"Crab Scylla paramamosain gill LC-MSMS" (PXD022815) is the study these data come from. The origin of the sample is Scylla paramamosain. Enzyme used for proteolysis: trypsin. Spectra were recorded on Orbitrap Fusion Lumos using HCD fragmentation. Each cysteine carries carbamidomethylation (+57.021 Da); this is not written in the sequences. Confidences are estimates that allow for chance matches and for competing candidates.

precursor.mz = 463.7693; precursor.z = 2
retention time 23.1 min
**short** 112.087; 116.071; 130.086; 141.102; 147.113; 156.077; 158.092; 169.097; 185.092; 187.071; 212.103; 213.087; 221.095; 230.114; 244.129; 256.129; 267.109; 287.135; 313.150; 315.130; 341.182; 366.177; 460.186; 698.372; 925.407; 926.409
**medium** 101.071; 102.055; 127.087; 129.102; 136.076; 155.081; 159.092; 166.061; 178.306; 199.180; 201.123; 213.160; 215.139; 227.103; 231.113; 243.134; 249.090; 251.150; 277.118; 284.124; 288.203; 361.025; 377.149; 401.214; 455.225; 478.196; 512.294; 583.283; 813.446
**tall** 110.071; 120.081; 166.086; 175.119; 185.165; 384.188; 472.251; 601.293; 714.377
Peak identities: 102.055: immonium E | 112.087: immonium R-NH3 | 141.102: internal AP-CO | 158.092: y1-NH3 | 169.097: internal AP | 175.119: y1 | 185.165: a2 | 213.160: b2 | 215.139: internal IE-CO | 227.103: internal PE | 243.134: internal IE | 287.135: y2-NH3 | 384.188: y3-NH3 | 401.214: y3 | 455.225: y4-NH3 | 472.251: y4 | 583.283: y5-H2O | 601.293: y5 | 714.377: y6 | 813.446: y7
Leading candidate: LVIEAPER
Assignment confidence: 0.99
Other possibilities: none close
Modified residues: none; Formula: C41H71N11O13; Mass error: +0.8 ppm; Source protein: Methyltransferase-like 26 (O3P69_004800, A0AAW0UB60); Protein positions: 41-48; Observed mass: 925.524 Da